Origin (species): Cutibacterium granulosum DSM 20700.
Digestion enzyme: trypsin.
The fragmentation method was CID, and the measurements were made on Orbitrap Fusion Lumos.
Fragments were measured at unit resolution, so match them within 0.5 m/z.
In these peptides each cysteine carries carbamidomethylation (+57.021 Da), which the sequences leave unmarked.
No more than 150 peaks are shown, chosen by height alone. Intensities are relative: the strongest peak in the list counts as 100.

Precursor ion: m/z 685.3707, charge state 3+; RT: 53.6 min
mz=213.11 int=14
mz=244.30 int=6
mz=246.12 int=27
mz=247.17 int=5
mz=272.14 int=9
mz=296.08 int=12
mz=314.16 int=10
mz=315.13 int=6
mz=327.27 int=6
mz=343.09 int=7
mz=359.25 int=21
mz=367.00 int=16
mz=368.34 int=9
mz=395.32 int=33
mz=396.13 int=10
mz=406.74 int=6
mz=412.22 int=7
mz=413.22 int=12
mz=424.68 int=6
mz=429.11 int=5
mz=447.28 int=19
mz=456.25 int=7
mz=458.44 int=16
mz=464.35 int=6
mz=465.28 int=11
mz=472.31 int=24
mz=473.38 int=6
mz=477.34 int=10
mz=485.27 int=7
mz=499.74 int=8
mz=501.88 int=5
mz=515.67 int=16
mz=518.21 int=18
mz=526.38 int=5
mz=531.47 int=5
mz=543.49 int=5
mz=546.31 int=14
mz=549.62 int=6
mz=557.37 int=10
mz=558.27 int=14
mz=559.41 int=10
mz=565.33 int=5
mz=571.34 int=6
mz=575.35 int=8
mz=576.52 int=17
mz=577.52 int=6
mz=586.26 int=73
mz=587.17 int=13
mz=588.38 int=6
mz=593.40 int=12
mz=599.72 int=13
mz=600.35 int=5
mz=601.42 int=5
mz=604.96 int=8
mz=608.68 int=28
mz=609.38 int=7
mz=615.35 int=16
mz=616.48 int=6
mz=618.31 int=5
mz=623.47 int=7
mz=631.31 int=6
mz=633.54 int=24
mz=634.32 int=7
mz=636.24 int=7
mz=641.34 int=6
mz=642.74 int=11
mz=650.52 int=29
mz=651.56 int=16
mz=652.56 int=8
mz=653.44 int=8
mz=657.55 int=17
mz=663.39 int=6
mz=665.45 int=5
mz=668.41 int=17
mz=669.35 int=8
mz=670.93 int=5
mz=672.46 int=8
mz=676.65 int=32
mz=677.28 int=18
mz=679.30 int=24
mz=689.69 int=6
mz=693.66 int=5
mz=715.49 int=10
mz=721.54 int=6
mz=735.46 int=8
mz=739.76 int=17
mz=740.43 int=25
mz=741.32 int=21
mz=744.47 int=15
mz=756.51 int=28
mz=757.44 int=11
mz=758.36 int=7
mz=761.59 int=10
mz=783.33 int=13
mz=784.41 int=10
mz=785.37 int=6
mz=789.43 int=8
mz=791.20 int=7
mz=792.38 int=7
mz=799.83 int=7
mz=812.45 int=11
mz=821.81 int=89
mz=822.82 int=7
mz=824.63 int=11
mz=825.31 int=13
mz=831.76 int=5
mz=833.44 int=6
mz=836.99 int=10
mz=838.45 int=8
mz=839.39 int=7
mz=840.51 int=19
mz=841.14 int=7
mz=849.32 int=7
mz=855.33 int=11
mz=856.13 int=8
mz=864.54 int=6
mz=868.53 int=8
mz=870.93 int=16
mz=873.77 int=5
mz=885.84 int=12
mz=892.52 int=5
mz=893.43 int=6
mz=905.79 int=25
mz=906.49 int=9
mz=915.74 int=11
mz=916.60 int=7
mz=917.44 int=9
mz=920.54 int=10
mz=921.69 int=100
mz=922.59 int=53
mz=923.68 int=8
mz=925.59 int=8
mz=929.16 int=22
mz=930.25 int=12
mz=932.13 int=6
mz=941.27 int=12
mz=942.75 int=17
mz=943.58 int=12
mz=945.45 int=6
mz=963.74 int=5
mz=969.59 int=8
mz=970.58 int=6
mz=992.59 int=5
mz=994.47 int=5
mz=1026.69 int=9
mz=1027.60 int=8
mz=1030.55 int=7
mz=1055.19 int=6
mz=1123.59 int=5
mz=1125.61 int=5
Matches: {"VLTVYGGVGYDSQIDALKR": "very strong"}
Modifications: none | Formula: C92H148N24O29 | Precursor mass error: +2.9 ppm | Explained intensity: 17% | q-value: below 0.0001 | Source protein: RNA helicase (H641_02252, U1FE28) | Residues: 80-98 | Organism: Cutibacterium granulosum | Measured neutral mass: 2053.090 Da
Assigned peaks: 213.11: b2, 314.16: b3, 395.32: b4-18 or b8^2, 413.22: b4, 604.96: y10^2, 633.54: y11^2 or b6, 715.49: y6, 789.43: b8, 821.81: y15^2, 870.93: y16^2, 921.69: y17^2